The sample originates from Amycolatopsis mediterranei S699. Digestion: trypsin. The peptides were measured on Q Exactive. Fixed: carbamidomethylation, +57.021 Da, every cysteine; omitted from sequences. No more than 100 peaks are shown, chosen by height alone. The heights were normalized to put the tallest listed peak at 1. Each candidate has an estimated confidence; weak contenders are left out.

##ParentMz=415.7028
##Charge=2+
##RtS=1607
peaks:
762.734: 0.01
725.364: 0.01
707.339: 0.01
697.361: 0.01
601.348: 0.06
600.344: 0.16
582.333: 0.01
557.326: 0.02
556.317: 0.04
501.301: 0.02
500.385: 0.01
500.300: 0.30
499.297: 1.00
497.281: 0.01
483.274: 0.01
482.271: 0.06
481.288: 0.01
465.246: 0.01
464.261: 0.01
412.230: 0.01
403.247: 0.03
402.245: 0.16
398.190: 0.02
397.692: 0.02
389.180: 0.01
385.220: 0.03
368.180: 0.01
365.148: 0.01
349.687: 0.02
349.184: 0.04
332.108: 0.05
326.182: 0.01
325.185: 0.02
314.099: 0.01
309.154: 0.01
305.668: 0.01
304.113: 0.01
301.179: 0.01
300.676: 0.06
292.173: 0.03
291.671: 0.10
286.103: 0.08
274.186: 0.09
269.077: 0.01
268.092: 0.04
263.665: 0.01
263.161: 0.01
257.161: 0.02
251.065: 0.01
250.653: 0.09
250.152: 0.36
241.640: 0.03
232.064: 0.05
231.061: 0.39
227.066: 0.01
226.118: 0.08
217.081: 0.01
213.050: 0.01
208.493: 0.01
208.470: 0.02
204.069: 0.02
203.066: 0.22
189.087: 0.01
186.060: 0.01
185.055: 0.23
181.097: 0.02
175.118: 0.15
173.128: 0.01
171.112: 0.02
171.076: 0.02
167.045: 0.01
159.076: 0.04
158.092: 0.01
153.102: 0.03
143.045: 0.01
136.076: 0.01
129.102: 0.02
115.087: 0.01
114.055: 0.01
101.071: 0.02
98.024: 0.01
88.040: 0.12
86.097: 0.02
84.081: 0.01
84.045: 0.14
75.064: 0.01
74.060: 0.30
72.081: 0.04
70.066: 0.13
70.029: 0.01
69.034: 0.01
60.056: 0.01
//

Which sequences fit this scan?
DDTPQVR (99%)

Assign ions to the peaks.
- P immonium, 70.066
- V immonium, 72.081
- T immonium, 74.060
- T immonium M+1, 75.064
- Q-NH3 immonium, 84.045
- a1, 88.040
- Q immonium, 101.071
- y1-NH3, 158.092
- y1, 175.118
- int DT-CO, 189.087
- a2, 203.066
- a2 M+1, 204.069
- b2-H2O, 213.050
- int DT, 217.081
- int PQ, 226.118
- b2, 231.061
- b2 M+1, 232.064
- y4-NH3++, 241.640
- y4++, 250.152
- y4++ M+1, 250.653
- y2-NH3, 257.161
- y2, 274.186
- y5-H2O++, 291.671
- y5-H2O++ M+1, 292.173
- y5++, 300.676
- y5++ M+1, 301.179
- a3, 304.113
- b3-H2O, 314.099
- int PQV, 325.185
- b3, 332.108
- y6-H2O++, 349.184
- y6-H2O++ M+1, 349.687
- y3-NH3, 385.220
- y3, 402.245
- y3 M+1, 403.247
- y4-H2O, 481.288
- y4-NH3, 482.271
- y4-NH3 M+1, 483.274
- y4, 499.297
- y4 M+1, 500.300
- y4 M+2, 501.301
- y5-H2O, 582.333
- y5, 600.344
- y5 M+1, 601.348
- y6-H2O, 697.361

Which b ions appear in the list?
b2 and b3.